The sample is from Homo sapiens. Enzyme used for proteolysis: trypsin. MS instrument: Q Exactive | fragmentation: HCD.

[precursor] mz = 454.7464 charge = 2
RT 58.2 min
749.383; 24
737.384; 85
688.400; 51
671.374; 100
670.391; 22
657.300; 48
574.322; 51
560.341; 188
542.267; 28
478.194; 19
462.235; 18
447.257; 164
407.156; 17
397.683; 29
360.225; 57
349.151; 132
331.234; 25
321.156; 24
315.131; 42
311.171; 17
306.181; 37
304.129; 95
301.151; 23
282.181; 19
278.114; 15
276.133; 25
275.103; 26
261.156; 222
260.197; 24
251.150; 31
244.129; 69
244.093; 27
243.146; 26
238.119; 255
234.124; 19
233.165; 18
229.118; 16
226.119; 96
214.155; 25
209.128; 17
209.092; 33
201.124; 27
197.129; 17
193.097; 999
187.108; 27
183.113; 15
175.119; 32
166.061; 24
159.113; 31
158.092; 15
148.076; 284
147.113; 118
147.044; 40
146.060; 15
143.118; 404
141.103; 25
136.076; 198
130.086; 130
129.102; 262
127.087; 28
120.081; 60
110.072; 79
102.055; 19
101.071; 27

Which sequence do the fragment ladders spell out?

The 2+ precursor at m/z 454.7464 corresponds to a neutral mass of 907.478 Da.

y ladder (C-terminus first), start = water + proton (19.018):
y1 147.113: +128.095 = K
y2 261.156: +114.043 = N
y3 360.225: +99.069 = V
y4 447.257: +87.032 = S
y5 560.341: +113.084 = L/I
y6 688.400: +128.059 = Q
Beyond the last y ion, up to the whole peptide (MH+): 220.09 = Y with the terminal +57.02

b fragments, read from the N-terminus, starting with one proton (1.007):
b? 349.151: +348.144 = a gap, not read here
b? 462.235: +113.084 = L/I

The spectrum is assigned to [Carbamidomethyl]-YQISVNK, calculated mass 907.476 Da. The steps do not tell L from I, so the letters chosen there are not shown by the ladders.

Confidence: 0.90
Fragment annotation:
imm Q 101.071
y1-H2O 129.102
y1-NH3 130.086
imm Y 136.076
y1 147.113
internal SV-CO 159.113
internal IS-H2O 183.113
internal SV 187.108
a1 193.097
internal IS 201.124
y2-H2O 243.146
y2-NH3 244.129
y2 261.156
internal SVN 301.151
a2 321.156
b2 349.151
y3 360.225
y4 447.257
b3 462.235
y5 560.341
y6-H2O 670.391
y6-NH3 671.374
y6 688.400